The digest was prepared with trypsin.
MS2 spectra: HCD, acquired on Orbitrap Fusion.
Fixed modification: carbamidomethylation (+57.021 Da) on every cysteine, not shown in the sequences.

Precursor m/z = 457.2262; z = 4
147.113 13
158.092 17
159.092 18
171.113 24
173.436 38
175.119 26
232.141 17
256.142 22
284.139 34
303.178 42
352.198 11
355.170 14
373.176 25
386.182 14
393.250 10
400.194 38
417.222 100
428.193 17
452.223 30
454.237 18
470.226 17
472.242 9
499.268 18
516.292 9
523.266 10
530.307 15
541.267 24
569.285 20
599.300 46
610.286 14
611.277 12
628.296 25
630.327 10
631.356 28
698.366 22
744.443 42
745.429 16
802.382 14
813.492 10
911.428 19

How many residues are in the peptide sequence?
Length: 17 residues.

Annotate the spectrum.
y1 +R (175.12), y2 +G (232.14), y3 +A (303.18), y4 +N (417.22), y5 +V (516.29), y6 +N (630.33), y8 +GD (802.38), b3 +KED (373.18), b4 +P (470.23), b5 +A (541.27), b6 +S (628.30), b8 +PW (911.43), y1-NH3 (158.09), y4-NH3 (400.19), y5-NH3 (499.27), b4-H2O (452.22), b6-H2O (610.29), b6-NH3 (611.28), int(PW) (284.14), immonium W (159.09)

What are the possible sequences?
KEDPASPWLGDNVNAGR
Confidence: 99%
Likely interfering peptide: GILTHFVK (2+), giving y1 (147.11), b2 (171.11), y3 (393.25), y4 (530.31), y5 (631.36), y6 (744.44)